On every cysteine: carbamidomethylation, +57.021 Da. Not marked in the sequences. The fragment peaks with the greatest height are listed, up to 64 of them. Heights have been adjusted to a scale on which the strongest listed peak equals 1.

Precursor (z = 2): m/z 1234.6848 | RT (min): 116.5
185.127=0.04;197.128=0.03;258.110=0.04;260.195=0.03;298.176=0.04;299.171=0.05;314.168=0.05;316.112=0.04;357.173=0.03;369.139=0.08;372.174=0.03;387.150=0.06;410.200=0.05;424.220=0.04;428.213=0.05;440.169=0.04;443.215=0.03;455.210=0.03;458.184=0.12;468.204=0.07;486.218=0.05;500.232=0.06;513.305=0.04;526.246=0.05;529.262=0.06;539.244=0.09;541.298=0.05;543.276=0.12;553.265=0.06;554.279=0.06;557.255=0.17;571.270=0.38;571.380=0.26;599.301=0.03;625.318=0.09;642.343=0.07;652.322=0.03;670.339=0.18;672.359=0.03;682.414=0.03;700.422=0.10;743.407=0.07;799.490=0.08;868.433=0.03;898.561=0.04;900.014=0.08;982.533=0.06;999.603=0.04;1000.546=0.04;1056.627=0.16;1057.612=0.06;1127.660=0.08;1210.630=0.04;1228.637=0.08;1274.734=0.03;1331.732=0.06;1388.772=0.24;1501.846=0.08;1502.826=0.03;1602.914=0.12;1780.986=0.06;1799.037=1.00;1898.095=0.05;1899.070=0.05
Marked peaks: b2+ 185.127, int. VP 197.128, int. EGA 258.110, y2+ 260.195, int. PVT 298.176, b3+ 314.168, int. EEG 316.112, int. EGAV 357.173, int. IEE 372.174, int. EEGA 387.150, b4+ 443.215, b5+ 500.232, a6+ 543.276, b6-H2O+ 553.265, b6+ 571.270, y5+ 571.380, a7+ 642.343, b7-H2O+ 652.322, b7+ 670.339, y6-H2O+ 682.414, y6+ 700.422, y7+ 799.490, y8+ 898.561, y18++ 900.014, y9+ 999.603, y10+ 1056.627, y11+ 1127.660, y12+ 1274.734, y13+ 1331.732, y14+ 1388.772, y15+ 1501.846, y16+ 1602.914, y18-H2O+ 1780.986, y18+ 1799.037, y19+ 1898.095
Proposed peptide: AIEEGAVPVTLGGFAGTVVEPTILK
Certainty: 0.99
Alternative assignments: none in contention
Molecular formula: C113H186N26O35 | Mass error: -0.9 ppm | Organism: Bacillus atrophaeus | Order not shown by the fragments: A1-I2, P8-V9, P21-I23, L24-K25

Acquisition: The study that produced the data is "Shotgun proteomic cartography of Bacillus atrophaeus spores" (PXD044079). Taxonomy: Bacillus atrophaeus ATCC 9372. The digestion used trypsin. The instrument in this experiment was Q Exactive HF.